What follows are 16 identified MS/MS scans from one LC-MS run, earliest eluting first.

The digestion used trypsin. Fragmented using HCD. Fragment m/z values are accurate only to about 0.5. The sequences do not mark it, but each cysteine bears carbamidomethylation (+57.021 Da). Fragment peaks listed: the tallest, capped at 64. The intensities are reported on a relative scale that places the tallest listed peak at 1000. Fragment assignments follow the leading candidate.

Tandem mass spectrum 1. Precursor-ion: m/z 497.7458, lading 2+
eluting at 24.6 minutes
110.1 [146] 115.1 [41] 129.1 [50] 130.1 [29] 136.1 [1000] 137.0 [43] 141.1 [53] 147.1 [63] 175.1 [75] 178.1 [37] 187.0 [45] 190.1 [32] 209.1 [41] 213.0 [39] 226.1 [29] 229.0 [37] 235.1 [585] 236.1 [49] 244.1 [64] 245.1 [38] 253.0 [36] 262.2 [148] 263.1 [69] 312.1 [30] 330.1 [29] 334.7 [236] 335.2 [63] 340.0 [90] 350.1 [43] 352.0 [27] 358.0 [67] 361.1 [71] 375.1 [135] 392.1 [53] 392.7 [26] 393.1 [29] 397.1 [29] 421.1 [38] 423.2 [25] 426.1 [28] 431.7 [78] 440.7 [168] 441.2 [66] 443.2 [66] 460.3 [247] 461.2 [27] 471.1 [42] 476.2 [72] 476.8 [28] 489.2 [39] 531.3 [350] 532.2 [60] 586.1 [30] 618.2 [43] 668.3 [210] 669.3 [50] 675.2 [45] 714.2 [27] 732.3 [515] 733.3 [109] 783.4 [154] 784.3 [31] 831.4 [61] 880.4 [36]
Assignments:
- 129.1: y1-H2O
- 147.1: y1
- 235.1: a2
- 244.1: y2-H2O
- 262.2: y2
- 375.1: y3
- 618.2: y6
- 675.2: y7
- 714.2: y8-H2O
- 732.3: y8
- 733.3: b8
- 831.4: y9
Candidate: YVGGGGELDK
Confidence in the match: 99%
Competing matches: none in contention
Precursor error: +0.3 ppm
Neutral mass: 993.477 Da

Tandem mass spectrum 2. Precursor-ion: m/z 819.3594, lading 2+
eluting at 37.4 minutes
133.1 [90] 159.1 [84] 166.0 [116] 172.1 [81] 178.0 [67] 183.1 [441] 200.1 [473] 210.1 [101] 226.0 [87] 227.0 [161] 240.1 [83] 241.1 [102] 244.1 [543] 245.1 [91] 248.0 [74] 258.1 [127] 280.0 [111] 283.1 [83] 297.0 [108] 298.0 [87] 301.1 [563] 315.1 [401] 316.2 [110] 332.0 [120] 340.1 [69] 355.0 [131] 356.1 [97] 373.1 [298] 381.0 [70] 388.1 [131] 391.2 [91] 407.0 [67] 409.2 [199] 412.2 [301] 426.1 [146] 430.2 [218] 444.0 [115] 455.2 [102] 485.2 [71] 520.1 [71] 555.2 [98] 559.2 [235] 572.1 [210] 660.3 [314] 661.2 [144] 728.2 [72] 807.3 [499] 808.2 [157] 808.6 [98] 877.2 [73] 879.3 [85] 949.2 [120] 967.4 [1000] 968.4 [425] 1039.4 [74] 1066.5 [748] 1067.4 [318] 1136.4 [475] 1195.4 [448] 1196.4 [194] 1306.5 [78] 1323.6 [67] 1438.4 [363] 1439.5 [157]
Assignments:
- 172.1: a2
- 183.1: b2-NH3
- 200.1: b2
- 226.0: y2-H2O
- 227.0: y2-NH3
- 244.1: y2
- 283.1: y3-H2O
- 297.0: b3-H2O
- 301.1: y3
- 315.1: b3
- 412.2: y4-H2O
- 426.1: b4-NH3
- 430.2: y4
- 555.2: b5-NH3
- 559.2: y5
- 572.1: b5
- 660.3: y6
- 661.2: y6 isotope
- 807.3: y7
- 808.2: y7 isotope
- 967.4: y8
- 968.4: y8 isotope
- 1066.5: y9
- 1067.4: y9 isotope
- 1195.4: y10
- 1196.4: y10 isotope
- 1306.5: y11-NH3
- 1323.6: y11
- 1438.4: y12
- 1439.5: y12 isotope
Candidate: AQDQEVCFTEEGPK
Confidence in the match: 99%
Competing matches: none in contention
Precursor error: +0.2 ppm
Neutral mass: 1636.704 Da

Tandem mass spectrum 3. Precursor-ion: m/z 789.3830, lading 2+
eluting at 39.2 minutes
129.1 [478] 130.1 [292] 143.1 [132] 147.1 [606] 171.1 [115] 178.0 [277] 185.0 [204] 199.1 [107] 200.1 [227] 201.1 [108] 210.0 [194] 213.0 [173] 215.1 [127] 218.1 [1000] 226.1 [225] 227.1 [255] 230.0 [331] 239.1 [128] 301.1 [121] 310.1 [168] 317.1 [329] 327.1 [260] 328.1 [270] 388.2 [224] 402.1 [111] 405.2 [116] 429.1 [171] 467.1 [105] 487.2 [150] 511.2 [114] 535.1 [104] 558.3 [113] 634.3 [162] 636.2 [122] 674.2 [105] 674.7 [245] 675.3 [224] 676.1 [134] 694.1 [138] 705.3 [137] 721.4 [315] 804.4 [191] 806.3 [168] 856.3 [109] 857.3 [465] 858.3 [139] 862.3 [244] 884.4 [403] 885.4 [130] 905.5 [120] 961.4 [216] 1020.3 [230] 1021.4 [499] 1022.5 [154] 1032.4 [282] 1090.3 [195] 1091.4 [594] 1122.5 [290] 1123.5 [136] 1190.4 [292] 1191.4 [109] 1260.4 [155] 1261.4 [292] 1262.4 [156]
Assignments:
- 129.1: y1-H2O
- 147.1: y1
- 200.1: y2-H2O
- 213.0: b2-H2O
- 218.1: y2
- 310.1: b3-H2O
- 317.1: y3
- 328.1: b3
- 388.2: y4
- 487.2: y5
- 558.3: y6
- 694.1: b6
- 721.4: y7
- 857.3: b7
- 858.3: b7 isotope
- 884.4: y8
- 885.4: y8 isotope
- 1020.3: b8
- 1021.4: y9
- 1022.5: y9 isotope
- 1091.4: b9
- 1122.5: y10
- 1123.5: y10 isotope
- 1190.4: b10
- 1191.4: b10 isotope
- 1261.4: b11
- 1262.4: b11 isotope
Candidate: DDPQTHYYAVAVAK
Confidence in the match: 99%
Competing matches: none in contention
Precursor error: -0.5 ppm
Neutral mass: 1576.751 Da

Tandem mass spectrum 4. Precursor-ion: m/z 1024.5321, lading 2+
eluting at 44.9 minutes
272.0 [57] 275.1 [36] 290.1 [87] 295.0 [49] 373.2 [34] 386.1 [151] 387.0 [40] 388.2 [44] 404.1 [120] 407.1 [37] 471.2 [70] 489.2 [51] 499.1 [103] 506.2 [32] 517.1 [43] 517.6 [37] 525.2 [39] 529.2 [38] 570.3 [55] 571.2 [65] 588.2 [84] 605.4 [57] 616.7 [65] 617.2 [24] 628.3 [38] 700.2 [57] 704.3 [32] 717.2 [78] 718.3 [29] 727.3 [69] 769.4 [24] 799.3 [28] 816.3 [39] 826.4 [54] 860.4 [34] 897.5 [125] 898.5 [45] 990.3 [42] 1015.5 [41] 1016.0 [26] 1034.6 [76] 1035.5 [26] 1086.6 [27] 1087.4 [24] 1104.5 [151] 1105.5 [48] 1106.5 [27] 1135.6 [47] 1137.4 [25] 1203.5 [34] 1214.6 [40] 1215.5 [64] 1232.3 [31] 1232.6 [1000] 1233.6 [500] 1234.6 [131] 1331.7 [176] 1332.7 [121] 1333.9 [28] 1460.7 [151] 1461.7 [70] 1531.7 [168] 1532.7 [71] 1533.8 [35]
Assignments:
- 272.0: b2-H2O
- 290.1: b2
- 373.2: y3
- 386.1: b3-H2O
- 404.1: b3
- 489.2: a4
- 499.1: b4-H2O
- 517.1: b4
- 529.2: y4
- 570.3: b5-H2O
- 571.2: b5-NH3
- 588.2: b5
- 628.3: y5
- 700.2: b6-NH3
- 717.2: b6
- 718.3: b6 isotope
- 727.3: y6
- 799.3: b7-NH3
- 816.3: b7
- 826.4: y7
- 897.5: y8
- 898.5: y8 isotope
- 1015.5: prec-H2O^2+
- 1034.6: y9
- 1035.5: y9 isotope
- 1135.6: y10
- 1214.6: y11-H2O
- 1215.5: y11-NH3
- 1232.6: y11
- 1233.6: y11 isotope
- 1331.7: y12
- 1332.7: y12 isotope
- 1460.7: y13
- 1461.7: y13 isotope
- 1531.7: y14
- 1532.7: y14 isotope
Candidate: ECNLAEVPTHAVVVRPEK
Confidence in the match: 99%
Competing matches: none in contention
Precursor error: -1.2 ppm
Neutral mass: 2047.050 Da

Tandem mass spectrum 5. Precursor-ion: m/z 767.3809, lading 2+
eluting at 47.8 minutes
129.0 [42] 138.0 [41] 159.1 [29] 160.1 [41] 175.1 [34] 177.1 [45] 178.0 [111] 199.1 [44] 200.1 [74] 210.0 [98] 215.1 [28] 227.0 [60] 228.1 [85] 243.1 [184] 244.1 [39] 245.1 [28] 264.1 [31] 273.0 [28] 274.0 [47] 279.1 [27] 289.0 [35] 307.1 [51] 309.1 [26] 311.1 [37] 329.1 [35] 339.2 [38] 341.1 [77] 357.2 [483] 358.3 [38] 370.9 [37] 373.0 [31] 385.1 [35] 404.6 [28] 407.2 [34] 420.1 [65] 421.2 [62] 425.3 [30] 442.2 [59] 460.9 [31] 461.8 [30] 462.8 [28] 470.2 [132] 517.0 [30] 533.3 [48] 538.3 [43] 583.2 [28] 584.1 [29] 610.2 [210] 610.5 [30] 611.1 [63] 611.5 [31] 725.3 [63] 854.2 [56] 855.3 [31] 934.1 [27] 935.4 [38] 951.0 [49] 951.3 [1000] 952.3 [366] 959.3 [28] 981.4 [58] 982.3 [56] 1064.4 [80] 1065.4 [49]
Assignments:
- 175.1: y1
- 215.1: a2
- 243.1: b2
- 329.1: a3
- 339.2: b3-H2O
- 357.2: b3
- 358.3: b3 isotope
- 442.2: a4
- 470.2: b4
- 583.2: b5
- 610.2: y5
- 725.3: y6
- 951.3: y8
- 952.3: y8 isotope
- 1064.4: y9
- 1065.4: y9 isotope
Candidate: IENLIPEDSGQYR
Confidence in the match: 99%
Competing matches: none in contention
Precursor error: +0.1 ppm
Neutral mass: 1532.747 Da

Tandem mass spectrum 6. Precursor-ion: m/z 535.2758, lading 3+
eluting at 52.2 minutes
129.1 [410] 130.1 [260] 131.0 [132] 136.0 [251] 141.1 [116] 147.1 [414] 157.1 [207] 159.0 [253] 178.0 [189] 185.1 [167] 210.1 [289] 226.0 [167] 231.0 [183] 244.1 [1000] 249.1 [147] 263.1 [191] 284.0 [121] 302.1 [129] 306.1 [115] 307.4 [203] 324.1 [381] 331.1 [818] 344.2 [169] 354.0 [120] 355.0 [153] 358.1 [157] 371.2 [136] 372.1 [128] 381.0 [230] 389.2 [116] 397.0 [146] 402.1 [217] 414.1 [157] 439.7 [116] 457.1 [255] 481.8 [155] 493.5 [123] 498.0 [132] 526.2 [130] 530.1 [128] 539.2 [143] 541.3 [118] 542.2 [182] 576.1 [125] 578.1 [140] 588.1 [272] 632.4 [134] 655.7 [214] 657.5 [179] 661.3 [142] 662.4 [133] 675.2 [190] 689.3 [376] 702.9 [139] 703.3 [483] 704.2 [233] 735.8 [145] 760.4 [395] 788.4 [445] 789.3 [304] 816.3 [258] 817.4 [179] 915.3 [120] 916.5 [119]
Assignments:
- 129.1: y1-H2O
- 136.0: immonium Y
- 147.1: y1
- 157.1: a2
- 185.1: b2
- 244.1: y2
- 331.1: y3
- 402.1: y4
- 542.2: b5
- 588.1: y6
- 661.3: a6
- 689.3: b6
- 703.3: y7
- 704.2: y7 isotope
- 788.4: b7
- 816.3: y8
Candidate: IAYHGFVLDDAASPK
Confidence in the match: 99%
Competing matches: none in contention
Precursor error: +0.8 ppm
Neutral mass: 1602.806 Da

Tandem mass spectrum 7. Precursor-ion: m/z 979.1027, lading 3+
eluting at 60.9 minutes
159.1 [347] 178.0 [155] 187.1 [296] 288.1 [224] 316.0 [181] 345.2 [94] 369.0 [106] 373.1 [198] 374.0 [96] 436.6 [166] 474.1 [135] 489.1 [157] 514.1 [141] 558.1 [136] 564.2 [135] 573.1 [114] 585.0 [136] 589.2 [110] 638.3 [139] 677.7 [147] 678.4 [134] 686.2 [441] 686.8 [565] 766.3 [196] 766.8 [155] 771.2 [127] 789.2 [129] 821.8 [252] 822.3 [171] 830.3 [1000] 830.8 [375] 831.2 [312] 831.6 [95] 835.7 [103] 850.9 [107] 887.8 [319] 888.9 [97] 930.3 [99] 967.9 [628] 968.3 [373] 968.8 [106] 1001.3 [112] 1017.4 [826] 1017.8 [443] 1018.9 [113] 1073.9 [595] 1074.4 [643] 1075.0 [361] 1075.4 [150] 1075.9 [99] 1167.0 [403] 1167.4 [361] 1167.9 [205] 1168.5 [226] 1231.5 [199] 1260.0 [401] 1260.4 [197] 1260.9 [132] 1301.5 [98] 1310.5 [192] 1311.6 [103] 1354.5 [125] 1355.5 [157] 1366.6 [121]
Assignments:
- 159.1: immonium W
- 187.1: b2
- 288.1: a3
- 316.0: b3
- 474.1: b5
- 489.1: y4
- 686.8: y12^2+
- 766.3: y13^2+
- 771.2: b7-H2O
- 789.2: b7
- 830.3: y14^2+
- 887.8: y15^2+
- 967.9: y16^2+
- 1001.3: b9
- 1017.4: y17^2+
- 1074.4: y18^2+
- 1167.0: y19^2+
- 1231.5: y20^2+
- 1260.0: y21^2+
- 1310.5: y22^2+
Candidate: DAETGEWLVCDQCPPGTFVQRPCGR
Confidence in the match: 99%
Competing matches: none in contention
Precursor error: +0.5 ppm
Neutral mass: 2934.286 Da

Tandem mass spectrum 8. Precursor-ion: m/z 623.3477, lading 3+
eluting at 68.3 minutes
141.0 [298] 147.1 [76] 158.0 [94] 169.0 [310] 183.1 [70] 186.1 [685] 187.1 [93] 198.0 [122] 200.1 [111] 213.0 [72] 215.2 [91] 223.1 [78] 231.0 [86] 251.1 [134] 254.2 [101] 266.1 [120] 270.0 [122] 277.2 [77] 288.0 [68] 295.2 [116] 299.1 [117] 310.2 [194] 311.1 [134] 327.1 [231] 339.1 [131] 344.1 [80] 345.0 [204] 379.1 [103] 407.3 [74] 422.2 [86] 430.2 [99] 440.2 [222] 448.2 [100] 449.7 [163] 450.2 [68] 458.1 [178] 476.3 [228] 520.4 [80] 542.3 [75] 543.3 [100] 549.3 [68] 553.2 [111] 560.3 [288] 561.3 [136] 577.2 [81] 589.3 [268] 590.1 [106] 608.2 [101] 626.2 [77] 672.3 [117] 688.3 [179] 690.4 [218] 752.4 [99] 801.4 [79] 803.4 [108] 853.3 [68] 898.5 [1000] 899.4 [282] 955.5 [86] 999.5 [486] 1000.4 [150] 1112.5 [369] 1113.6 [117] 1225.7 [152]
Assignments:
- 147.1: y1
- 158.0: a2
- 169.0: b2-NH3
- 186.1: b2
- 299.1: b3
- 310.2: y2
- 339.1: b4-NH3
- 379.1: b8^2+
- 449.7: y7^2+
- 542.3: y4-H2O
- 543.3: y4-NH3
- 560.3: y4
- 561.3: y4 isotope
- 626.2: b7-NH3
- 688.3: y5
- 801.4: y6
- 898.5: y7
- 899.4: y7 isotope
- 999.5: y8
- 1000.4: y8 isotope
- 1112.5: y9
- 1113.6: y9 isotope
- 1225.7: y10
Candidate: ANLGGTEILTPLQHIYK
Confidence in the match: 99%
Competing matches: none in contention
Precursor error: +0.5 ppm
Neutral mass: 1867.021 Da

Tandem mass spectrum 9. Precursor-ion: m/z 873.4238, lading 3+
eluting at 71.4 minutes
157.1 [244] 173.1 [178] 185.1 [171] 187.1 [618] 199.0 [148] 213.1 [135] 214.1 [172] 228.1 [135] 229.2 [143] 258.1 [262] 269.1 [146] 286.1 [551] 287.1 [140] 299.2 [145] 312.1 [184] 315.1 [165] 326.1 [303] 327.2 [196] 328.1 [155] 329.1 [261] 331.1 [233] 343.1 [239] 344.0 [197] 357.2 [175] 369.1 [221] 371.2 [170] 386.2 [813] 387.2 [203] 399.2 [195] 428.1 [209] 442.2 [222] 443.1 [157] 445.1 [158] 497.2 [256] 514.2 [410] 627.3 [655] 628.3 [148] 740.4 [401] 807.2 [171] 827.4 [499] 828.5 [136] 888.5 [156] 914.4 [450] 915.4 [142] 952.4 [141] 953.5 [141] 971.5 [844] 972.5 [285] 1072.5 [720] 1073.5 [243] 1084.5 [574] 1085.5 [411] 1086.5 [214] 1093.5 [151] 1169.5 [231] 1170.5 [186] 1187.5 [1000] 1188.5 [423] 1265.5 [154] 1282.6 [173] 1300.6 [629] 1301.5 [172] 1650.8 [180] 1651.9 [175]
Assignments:
- 157.1: y1-H2O
- 187.1: b2
- 214.1: y2-H2O
- 258.1: a3
- 286.1: b3
- 312.1: y3-NH3
- 329.1: y3
- 369.1: y4-NH3
- 371.2: a4 or y7^2+
- 386.2: y4
- 387.2: y4 isotope
- 399.2: b4
- 442.2: a5
- 497.2: y5-NH3
- 514.2: y5
- 627.3: y6
- 628.3: y6 isotope
- 740.4: y7
- 827.4: y8
- 828.5: y8 isotope
- 914.4: y9
- 915.4: y9 isotope
- 953.5: y10-H2O
- 971.5: y10
- 972.5: y10 isotope
- 1072.5: y11
- 1073.5: y11 isotope
- 1169.5: y12-H2O
- 1187.5: y12
- 1188.5: y12 isotope
- 1282.6: y13-H2O
- 1300.6: y13
- 1301.5: y13 isotope
Candidate: GEVIACADGCTALLDTGSSLIQGPGR
Confidence in the match: 99%
Competing matches: none in contention
Precursor error: +0.8 ppm
Neutral mass: 2617.250 Da

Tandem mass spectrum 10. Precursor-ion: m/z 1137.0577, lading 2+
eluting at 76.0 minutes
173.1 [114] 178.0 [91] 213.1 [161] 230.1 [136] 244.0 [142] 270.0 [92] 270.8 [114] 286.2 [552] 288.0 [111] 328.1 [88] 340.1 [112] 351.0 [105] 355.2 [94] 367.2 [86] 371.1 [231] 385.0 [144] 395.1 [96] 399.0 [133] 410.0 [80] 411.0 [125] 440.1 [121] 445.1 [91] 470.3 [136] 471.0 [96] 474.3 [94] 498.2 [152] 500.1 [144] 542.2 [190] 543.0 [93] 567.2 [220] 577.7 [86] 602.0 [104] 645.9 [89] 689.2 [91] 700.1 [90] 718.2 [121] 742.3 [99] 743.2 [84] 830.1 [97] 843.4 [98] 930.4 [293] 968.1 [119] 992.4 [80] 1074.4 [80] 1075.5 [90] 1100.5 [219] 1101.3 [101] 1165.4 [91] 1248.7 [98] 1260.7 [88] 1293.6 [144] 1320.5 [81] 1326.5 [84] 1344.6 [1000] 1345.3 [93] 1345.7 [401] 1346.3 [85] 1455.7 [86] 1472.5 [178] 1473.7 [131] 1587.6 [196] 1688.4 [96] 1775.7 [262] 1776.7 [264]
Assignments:
- 286.2: b3
- 371.1: a4
- 399.0: b4
- 470.3: a5
- 498.2: b5
- 542.2: y4
- 567.2: b6-H2O
- 742.3: y6
- 843.4: y7
- 930.4: y8
- 1100.5: y10
- 1326.5: b13-NH3 or y12-H2O
- 1344.6: y12
- 1472.5: y13
- 1587.6: y14
- 1775.7: y16
- 1776.7: y16 isotope
Candidate: IGDLVSTDQPFGLSTAEYGFR
Confidence in the match: 99%
Competing matches: none in contention
Precursor error: -0.1 ppm
Neutral mass: 2272.101 Da

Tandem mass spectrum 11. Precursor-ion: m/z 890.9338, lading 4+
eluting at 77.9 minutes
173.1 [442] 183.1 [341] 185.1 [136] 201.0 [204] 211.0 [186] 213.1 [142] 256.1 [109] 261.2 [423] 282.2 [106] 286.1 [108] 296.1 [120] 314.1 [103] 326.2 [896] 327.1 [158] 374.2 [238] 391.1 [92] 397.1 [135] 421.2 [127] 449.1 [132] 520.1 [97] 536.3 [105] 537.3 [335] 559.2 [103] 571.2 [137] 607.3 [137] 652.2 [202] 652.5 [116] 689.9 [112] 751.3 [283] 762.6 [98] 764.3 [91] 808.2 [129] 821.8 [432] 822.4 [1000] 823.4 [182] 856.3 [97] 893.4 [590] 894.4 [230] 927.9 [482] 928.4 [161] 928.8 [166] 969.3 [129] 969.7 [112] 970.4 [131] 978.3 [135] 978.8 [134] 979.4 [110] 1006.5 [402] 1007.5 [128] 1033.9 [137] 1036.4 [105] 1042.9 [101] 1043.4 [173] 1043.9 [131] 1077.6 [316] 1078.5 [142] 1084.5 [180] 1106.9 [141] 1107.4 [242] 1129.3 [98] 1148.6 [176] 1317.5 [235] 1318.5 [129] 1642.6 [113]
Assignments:
- 173.1: a2
- 183.1: b2-H2O
- 201.0: b2
- 261.2: y2
- 374.2: y3
- 520.1: y4-NH3
- 537.3: y4
- 652.2: y5
- 751.3: y6
- 822.4: y7
- 823.4: y7 isotope
- 893.4: y8
- 894.4: y8 isotope
- 970.4: b18^2+
- 1006.5: y9
- 1007.5: y9 isotope
- 1077.6: y10
- 1148.6: y11
Candidate: SIPLDPIAGYKEPACDDPDTEQAALAAVDYINK
Confidence in the match: 90%
Competing matches: none in contention
Precursor error: +0.9 ppm
Neutral mass: 3559.706 Da

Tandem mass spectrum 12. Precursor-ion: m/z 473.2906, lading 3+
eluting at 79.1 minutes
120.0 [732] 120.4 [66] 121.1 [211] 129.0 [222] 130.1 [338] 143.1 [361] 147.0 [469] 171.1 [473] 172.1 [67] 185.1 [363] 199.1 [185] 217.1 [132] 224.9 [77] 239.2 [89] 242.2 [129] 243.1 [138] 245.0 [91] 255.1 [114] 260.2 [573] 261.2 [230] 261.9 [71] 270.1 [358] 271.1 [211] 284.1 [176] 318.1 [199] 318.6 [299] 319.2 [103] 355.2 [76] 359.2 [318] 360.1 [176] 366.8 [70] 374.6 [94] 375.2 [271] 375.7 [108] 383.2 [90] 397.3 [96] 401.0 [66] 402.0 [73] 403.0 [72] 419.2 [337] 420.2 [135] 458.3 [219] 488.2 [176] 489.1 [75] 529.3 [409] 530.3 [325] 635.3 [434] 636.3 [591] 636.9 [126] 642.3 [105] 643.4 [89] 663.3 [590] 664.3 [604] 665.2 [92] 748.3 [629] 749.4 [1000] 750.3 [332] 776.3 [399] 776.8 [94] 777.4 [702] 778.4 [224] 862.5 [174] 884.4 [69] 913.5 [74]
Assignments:
- 120.0: immonium F
- 129.0: y1-H2O
- 147.0: y1
- 242.2: y2-H2O
- 243.1: y2-NH3
- 245.0: b2-H2O
- 260.2: y2
- 359.2: y3
- 419.2: b3
- 420.2: b3 isotope
- 458.3: y4
- 529.3: y5
- 636.3: b11^2+ or y11^2+
- 642.3: y6
- 663.3: b5
- 776.3: b6
Candidate: FDRPFLIAVVLK
Confidence in the match: 99%
Competing matches: none in contention
Precursor error: +0.5 ppm
Neutral mass: 1416.850 Da

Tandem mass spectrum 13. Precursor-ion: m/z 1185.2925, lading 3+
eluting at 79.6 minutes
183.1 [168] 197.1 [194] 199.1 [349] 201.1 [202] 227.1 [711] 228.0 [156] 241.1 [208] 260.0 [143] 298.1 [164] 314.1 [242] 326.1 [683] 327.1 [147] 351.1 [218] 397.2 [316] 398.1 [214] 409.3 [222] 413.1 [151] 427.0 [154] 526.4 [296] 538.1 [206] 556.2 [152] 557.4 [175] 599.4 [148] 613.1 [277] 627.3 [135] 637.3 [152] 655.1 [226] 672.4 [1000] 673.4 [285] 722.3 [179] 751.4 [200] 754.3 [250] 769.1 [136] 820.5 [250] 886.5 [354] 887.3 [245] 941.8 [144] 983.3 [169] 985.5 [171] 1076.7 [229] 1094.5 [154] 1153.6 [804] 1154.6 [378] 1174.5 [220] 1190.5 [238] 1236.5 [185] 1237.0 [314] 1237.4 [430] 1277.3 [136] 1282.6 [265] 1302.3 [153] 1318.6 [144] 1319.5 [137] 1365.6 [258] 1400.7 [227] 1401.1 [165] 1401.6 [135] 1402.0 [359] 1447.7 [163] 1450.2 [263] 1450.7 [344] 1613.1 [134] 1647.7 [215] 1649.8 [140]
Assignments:
- 183.1: b2-H2O
- 201.1: b2
- 260.0: y2
- 427.0: b4
- 538.1: b5-H2O
- 556.2: b5
- 627.3: a6
- 637.3: b6-H2O
- 655.1: b6
- 672.4: y6
- 673.4: y6 isotope
- 754.3: b7
- 886.5: y8
- 985.5: y9
- 1153.6: y11
- 1154.6: y11 isotope
- 1236.5: b13
- 1237.0: y23^2+
- 1282.6: y12
- 1365.6: y26^2+
- 1400.7: y27^2+
- 1450.7: y28^2+
- 1613.1: y31^2+
- 1647.7: b32^2+
Candidate: EAEPEVVAEGAPGRPVAELQLEEPAVTLPSEVLK
Confidence in the match: 90%
Competing matches: none in contention
Precursor error: -0.2 ppm
Neutral mass: 3552.856 Da

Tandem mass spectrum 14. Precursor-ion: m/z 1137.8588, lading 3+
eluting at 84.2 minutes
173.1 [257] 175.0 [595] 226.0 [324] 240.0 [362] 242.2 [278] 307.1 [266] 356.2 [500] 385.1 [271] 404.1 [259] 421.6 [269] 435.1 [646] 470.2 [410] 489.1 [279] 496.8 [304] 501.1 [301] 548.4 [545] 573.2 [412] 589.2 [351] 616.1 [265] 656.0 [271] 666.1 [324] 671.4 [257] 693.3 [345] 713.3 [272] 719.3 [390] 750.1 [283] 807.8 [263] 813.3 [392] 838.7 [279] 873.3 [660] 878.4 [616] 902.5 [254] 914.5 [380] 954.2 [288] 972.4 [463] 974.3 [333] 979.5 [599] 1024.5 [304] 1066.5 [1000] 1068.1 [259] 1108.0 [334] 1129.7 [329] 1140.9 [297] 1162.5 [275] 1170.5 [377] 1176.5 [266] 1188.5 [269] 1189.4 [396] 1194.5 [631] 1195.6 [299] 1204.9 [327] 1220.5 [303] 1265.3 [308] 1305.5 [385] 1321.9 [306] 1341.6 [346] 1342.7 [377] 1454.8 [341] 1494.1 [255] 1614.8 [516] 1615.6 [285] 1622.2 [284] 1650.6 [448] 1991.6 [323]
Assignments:
- 175.0: y1
- 240.0: b2
- 435.1: y3
- 548.4: y4
- 671.4: y11^2+
- 807.8: y13^2+
- 873.3: b8
- 878.4: y7
- 972.4: b9
- 979.5: y8
- 1066.5: y9
- 1170.5: y19^2+
- 1176.5: y10-H2O
- 1188.5: b11
- 1194.5: y10
- 1195.6: y10 isotope
- 1220.5: y20^2+
- 1305.5: y22^2+
- 1341.6: y11
- 1454.8: y12
- 1614.8: y13
- 1615.6: y13 isotope
- 1650.6: b15 or y28^2+
Candidate: (pyro)-QQDDFGKAVTDCTSNFCLFQSTSKDLLFR
Confidence in the match: 99%
Competing matches: none in contention
Precursor error: -0.1 ppm
Neutral mass: 3410.555 Da

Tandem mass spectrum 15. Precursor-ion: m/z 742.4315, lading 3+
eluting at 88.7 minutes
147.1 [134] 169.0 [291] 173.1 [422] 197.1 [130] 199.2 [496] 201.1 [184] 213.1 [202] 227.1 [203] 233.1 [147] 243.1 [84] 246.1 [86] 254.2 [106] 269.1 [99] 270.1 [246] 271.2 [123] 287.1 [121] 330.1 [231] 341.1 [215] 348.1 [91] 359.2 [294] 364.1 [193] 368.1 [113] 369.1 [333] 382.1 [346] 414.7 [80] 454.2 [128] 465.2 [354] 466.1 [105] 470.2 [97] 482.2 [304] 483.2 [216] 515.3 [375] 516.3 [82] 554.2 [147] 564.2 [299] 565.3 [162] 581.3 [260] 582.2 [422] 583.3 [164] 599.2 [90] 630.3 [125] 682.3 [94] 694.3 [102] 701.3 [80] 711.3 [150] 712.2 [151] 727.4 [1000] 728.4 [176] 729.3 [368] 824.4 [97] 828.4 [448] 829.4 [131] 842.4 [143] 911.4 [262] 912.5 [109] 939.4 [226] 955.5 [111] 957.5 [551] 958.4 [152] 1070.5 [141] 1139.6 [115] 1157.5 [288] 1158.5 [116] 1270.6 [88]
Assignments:
- 147.1: y1
- 199.2: a2
- 227.1: b2
- 246.1: y2
- 359.2: y3
- 364.1: y7^2+
- 414.7: y8^2+
- 515.3: y5
- 516.3: y5 isotope
- 630.3: y6
- 727.4: y7
- 728.4: y7 isotope
- 828.4: y8
- 829.4: y8 isotope
- 939.4: y9-H2O
- 955.5: b9
- 957.5: y9
- 958.4: y9 isotope
- 1070.5: y10
- 1139.6: y11-H2O
- 1157.5: y11
- 1158.5: y11 isotope
- 1270.6: y12
Candidate: LLPVGQTVFISIETPDGVLVK
Confidence in the match: 99%
Competing matches: none in contention
Precursor error: +0.4 ppm
Neutral mass: 2224.273 Da

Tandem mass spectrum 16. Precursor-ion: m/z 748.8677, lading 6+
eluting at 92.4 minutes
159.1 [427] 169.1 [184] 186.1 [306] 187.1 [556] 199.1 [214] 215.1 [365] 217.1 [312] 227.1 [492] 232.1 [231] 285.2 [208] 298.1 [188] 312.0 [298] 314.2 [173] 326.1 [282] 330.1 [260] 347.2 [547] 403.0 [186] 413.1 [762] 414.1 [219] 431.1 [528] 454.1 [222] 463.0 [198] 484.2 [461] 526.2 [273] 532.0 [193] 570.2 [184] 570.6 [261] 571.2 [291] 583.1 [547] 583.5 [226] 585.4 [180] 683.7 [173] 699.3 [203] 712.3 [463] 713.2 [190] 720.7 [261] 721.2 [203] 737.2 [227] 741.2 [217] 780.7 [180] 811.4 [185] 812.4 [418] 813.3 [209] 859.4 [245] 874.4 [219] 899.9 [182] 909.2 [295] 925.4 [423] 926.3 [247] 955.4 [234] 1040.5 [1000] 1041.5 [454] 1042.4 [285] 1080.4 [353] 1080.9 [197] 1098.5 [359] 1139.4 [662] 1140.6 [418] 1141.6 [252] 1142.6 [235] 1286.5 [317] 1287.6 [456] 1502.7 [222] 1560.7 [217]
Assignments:
- 159.1: immonium W
- 199.1: b2-H2O
- 217.1: b2
- 312.0: b3-H2O
- 330.1: b3
- 347.2: y3
- 413.1: b4-H2O
- 414.1: b4-H2O isotope
- 431.1: b4
- 484.2: y4
- 526.2: b5-H2O
- 570.2: y10^2+
- 571.2: b11^2+
- 583.1: y5
- 712.3: y6
- 713.2: y6 isotope
- 811.4: y7
- 925.4: y8
- 926.3: y8 isotope
- 1040.5: y9
- 1041.5: y9 isotope
- 1080.4: y18^2+
- 1098.5: b21-H2O^2+
- 1139.4: y10
- 1140.6: y10 isotope
- 1286.5: y11
Candidate: DTLTISGKPEVTCVVVDVGQDDPEVQFSWFVDNVEVHTAR
Confidence in the match: 90%
Competing matches: none in contention
Precursor error: +0.8 ppm
Neutral mass: 4487.163 Da